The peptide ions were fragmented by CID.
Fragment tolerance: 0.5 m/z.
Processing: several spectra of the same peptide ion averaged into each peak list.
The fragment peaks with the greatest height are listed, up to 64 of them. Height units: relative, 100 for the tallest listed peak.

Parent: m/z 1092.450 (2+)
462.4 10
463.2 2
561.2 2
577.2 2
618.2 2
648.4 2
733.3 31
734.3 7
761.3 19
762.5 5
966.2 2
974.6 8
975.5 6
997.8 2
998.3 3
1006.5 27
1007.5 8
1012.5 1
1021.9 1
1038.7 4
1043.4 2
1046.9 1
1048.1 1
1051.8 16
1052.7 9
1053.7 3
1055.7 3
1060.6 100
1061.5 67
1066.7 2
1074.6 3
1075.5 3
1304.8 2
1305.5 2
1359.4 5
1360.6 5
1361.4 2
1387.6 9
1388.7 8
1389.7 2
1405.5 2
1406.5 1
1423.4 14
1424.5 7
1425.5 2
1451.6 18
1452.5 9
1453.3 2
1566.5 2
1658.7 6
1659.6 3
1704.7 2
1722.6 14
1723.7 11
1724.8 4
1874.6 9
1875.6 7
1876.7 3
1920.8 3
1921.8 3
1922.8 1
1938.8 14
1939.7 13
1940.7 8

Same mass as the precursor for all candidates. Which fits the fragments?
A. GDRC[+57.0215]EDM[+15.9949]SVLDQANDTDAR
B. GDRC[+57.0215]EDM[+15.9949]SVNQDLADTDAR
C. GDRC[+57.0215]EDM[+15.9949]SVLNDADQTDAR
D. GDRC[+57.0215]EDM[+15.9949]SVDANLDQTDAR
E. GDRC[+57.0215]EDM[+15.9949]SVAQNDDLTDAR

B

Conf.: confident, 99%
Annotated peaks: 462.4 = y4, 577.2 = y5, 648.4 = y6, 761.3 = y7, 1451.6 = y13, 1006.5 = y17^2+, 618.2 = b5, 733.3 = b6, 1423.4 = b12, 1722.6 = b15, 1938.8 = b17, 1405.5 = b12-H2O, 1704.7 = b15-H2O, 1920.8 = b17-H2O, 463.2 = y4 isotope, 734.3 = b6 isotope, 1424.5 = b12 isotope, 1452.5 = y13 isotope, 1723.7 = b15 isotope, 1939.7 = b17 isotope